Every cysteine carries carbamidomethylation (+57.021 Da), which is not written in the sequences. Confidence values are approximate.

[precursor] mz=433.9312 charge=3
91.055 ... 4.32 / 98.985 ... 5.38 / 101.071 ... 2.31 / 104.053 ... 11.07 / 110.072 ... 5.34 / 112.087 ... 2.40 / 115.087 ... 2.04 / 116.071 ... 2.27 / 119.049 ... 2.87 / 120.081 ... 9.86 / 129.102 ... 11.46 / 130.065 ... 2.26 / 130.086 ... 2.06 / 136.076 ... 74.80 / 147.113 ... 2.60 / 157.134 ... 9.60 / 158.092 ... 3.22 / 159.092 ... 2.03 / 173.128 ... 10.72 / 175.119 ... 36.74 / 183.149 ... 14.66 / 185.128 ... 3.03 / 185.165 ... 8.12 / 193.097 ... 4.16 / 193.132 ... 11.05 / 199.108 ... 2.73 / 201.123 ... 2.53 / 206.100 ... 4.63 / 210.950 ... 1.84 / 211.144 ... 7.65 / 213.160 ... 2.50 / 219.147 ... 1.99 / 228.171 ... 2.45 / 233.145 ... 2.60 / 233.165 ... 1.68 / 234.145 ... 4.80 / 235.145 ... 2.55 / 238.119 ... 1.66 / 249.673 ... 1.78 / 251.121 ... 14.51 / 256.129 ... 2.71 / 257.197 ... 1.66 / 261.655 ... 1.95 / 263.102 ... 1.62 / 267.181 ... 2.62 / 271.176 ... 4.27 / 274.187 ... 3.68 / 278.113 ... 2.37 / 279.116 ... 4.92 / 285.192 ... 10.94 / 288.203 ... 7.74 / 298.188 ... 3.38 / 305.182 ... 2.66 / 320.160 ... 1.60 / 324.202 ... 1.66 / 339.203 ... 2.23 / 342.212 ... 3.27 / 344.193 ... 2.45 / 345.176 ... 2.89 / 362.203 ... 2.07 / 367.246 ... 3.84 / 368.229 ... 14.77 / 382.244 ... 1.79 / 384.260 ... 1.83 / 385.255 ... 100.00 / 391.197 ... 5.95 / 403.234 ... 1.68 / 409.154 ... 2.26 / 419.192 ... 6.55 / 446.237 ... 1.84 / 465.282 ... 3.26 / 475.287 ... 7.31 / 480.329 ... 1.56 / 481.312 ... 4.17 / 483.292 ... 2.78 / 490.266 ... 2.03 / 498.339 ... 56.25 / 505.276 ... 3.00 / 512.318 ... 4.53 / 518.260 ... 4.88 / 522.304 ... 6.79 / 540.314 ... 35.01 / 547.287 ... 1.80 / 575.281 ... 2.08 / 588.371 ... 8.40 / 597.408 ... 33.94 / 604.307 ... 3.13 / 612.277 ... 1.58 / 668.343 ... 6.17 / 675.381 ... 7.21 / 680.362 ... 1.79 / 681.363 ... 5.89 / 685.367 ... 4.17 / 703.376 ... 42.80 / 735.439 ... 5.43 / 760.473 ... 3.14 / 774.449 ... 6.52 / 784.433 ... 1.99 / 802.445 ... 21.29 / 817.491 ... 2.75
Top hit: KGVPTGYVLPIR
ID confidence: 0.98
Modifications: none; Elemental formula: C61H102N16O15; Calculated mass: 1298.7711 Da; Cleavages seen: 9 of 11; Precursor neutral mass: 1298.772 Da
Fragment assignments: 112.09 = imm. R-NH3 | 136.08 = imm. Y | 158.09 = y1-NH3 | 175.12 = y1 | 183.15 = int. LP-CO | 185.17 = int. VL-CO | 193.13 = y3^2 | 199.11 = int. PT | 211.14 = int. LP | 213.16 = int. VL | 233.15 = b5-H2O^2 | 238.12 = int. PTG-H2O | 249.67 = y4^2 | 256.13 = int. PTG | 257.20 = a3 | 261.66 = b6-H2O^2 | 267.18 = b3-H2O | 271.18 = y2-NH3 | 285.19 = b3 | 288.20 = y2 | 320.16 = int. GYV | 339.20 = y9^3 | 367.25 = y3-H2O | 368.23 = y3-NH3 | 382.24 = b4 | 385.26 = y3 | 419.19 = int. PTGY | 465.28 = b5-H2O | 480.33 = y4-H2O | 481.31 = y4-NH3 | 483.29 = b5 | 498.34 = y4 | 512.32 = a6 | 518.26 = int. PTGYV | 522.30 = b6-H2O | 540.31 = b6 | 597.41 = y5 | 675.38 = a7 | 685.37 = b7-H2O | 703.38 = b7 | 760.47 = y6 | 774.45 = a8 | 784.43 = b8-H2O | 802.45 = b8 | 817.49 = y7

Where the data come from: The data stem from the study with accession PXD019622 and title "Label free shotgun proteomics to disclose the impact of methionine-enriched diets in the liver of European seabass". The analysed material came from Dicentrarchus labrax. Sample details: material: liver; time: 85 days of feeding. Peptides were produced with trypsin as the protease. The measurements were made on Q Exactive.